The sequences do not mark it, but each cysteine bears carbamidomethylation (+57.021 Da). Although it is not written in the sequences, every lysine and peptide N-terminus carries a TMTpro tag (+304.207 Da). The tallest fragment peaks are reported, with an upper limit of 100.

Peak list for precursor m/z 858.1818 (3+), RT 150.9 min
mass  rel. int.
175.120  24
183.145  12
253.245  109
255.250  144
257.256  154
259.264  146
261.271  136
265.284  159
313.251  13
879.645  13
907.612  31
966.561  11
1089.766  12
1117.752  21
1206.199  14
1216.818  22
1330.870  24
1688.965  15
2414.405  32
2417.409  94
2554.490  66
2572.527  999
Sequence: GKLPIVNENDELVAIIAR, probability 0.65; else GKLPIVNDQDELVAIIAR, probability 0.25
Different peptides fit this precursor.
Observed mass: 2571.524 Da
Peak labels, assuming the first: 175.120 y1 | 907.612 b3 | 1117.752 b5 | 1216.818 b6 | 1330.870 b7 | 1688.965 b10 | 2572.527 precursor

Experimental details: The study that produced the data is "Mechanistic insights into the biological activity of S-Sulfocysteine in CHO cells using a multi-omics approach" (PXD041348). The sample was sourced from Cricetulus griseus. Experimental condition: run type: fraction series; strain: CHO-K1 GS; material: cells; extract: tryptic peptides, high pH reversed-phase fraction; fraction: fraction 3. Proteolytic enzyme: trypsin. The instrument used was timsTOF Pro.